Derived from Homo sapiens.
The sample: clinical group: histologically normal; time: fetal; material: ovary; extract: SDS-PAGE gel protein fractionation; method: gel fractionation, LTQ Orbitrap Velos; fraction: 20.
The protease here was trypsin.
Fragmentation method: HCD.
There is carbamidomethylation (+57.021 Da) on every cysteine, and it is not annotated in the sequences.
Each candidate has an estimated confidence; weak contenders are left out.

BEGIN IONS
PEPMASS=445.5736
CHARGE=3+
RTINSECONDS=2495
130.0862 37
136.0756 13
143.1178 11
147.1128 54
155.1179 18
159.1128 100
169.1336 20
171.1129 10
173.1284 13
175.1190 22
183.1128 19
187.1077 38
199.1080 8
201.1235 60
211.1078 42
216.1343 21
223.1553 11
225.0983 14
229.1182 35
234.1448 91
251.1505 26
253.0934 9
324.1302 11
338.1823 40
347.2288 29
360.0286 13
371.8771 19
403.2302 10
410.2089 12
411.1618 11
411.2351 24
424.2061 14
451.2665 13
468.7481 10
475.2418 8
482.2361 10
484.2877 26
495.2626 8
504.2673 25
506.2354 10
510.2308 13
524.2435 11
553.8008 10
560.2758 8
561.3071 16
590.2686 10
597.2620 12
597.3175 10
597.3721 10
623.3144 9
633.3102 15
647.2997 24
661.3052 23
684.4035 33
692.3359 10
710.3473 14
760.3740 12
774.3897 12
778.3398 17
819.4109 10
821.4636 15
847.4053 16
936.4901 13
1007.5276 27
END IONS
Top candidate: (ac)-VSVADHSLHLSK (near certain)
Mods: acetylation on the N-terminus
Chemical formula: C58H95N17O19
Theoretical neutral mass: 1333.6990 Da
Mass error: -0.0 ppm
Intensity explained: 67%
Bonds covered: 11 of 11
Order taken from the database: none
What each peak is:
130.09	y1-NH3
143.12	internal VA-CO
147.11	y1
159.11	internal SV-CO
171.11	internal VA
187.11	internal SV
201.12	a2
211.11	b2-H2O
216.13	y2-H2O
223.16	internal LH-CO
225.10	internal HS
229.12	b2
234.14	y2
251.15	internal LH
253.09	internal DH
324.13	internal ADH
338.18	internal HSL
347.23	y3
411.16	internal ADHS
411.24	y7++
451.27	internal SLHL
468.75	y8++
475.24	internal HSLH
484.29	y4
495.26	y9-H2O++
504.27	y9++
553.80	y10++
597.32	y11++
597.37	y5
684.40	y6
821.46	y7
936.49	y8
1007.53	y9